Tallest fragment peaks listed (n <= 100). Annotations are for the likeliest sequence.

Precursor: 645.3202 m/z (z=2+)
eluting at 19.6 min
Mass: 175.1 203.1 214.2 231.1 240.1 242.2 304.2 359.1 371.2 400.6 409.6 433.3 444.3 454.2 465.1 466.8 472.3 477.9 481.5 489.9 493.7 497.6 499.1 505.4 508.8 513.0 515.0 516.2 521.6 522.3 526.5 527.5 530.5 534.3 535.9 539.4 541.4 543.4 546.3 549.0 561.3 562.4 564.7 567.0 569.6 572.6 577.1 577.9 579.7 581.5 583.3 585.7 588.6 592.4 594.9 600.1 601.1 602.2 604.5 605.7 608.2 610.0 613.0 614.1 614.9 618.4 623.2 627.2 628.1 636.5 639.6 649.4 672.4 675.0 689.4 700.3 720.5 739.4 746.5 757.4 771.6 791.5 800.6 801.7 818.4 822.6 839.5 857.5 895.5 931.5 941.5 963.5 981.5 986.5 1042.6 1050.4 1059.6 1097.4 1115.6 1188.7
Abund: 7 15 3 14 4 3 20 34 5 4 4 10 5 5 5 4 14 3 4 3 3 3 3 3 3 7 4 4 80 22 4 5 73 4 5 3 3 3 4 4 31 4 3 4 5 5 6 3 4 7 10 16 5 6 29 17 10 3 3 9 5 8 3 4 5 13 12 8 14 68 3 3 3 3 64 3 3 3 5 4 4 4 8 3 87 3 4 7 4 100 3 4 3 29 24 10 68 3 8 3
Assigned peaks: 175.1 y1, 203.1 a2, 231.1 b2, 304.2 y2, 359.1 b3, 433.3 y3, 444.3 a4, 454.2 b4-H2O, 472.3 b4, 530.5 y8(2+), 561.3 y4, 562.4 y4 M+1, 583.3 b5-H2O, 594.9 y9(2+), 636.5 prec-H2O(2+), 672.4 y5-NH3, 689.4 y5, 818.4 y6, 839.5 b7-H2O, 857.5 b7, 931.5 y7, 986.5 b8, 1042.6 y8-NH3, 1059.6 y8, 1097.4 b9-H2O, 1115.6 b9
Best hit: TEQLEKQEER [very strong]
Molecular formula: C52H88N16O22
Monoisotopic mass: 1288.6259 Da
Error: -0.0 ppm
Matched intensity: 61%
Backbone bonds with an ion: 9 of 9
Measured neutral mass: 1288.626 Da
Order taken from the database: none

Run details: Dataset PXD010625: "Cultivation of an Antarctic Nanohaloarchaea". Recorded for this sample: run type: fraction series; organism: Candidatus Nanohaloarchaeum antarcticus with Halorubrum lacusprofundi (enrichment co-culture); material: cells (whole cell protein extract); extract: SDS-PAGE gel slice, in-gel trypsin digest; fraction: gel slice below 52 kDa. The proteins underwent trypsin digestion. Tandem mass spectra were obtained on Orbitrap Fusion Lumos. Fragment m/z values are accurate only to about 0.5.